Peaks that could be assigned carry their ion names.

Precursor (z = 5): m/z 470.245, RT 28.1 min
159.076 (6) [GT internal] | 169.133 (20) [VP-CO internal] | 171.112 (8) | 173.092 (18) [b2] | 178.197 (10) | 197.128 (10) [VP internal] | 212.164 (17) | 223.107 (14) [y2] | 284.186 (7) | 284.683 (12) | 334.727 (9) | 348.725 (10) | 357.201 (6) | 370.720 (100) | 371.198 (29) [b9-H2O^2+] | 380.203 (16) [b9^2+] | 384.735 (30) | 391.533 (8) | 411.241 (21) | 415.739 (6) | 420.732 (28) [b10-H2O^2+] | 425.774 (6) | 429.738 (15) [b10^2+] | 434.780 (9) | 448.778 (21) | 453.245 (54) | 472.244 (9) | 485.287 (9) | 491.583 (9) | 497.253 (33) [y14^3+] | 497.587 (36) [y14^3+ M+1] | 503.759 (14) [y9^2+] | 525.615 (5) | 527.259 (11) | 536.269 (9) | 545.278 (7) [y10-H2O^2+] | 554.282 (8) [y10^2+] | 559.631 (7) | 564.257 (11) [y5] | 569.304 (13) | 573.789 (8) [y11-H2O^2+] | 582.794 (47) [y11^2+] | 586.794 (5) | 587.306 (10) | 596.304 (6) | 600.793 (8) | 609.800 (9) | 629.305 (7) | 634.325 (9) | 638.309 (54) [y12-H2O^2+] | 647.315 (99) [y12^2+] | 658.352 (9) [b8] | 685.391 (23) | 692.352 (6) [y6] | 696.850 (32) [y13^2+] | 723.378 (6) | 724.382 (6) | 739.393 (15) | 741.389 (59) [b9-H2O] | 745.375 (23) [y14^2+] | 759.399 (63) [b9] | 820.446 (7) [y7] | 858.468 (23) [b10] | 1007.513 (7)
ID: TAGKTAAGTVPVEGTGEKKHGFFG
Estimated confidence: almost certain, 98%
Close rivals: none
Molecular formula: C104H163N29O33; Backbone bonds with an ion: 13 of 23; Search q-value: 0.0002; Protein match: Dehydrin (LOC112290692, A0A7I4AP25); Taxon: Physcomitrium patens; Precursor neutral mass: 2346.189 Da; Order not shown by the fragments: T1-A2, G3-G8, G16-E17, H20-F22, F23-G24

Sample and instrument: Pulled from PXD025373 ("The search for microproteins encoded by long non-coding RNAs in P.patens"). Species sampled: Physcomitrium patens. Note that the peptides were measured with no protease digestion. Data were collected with HCD fragmentation on Q Exactive HF.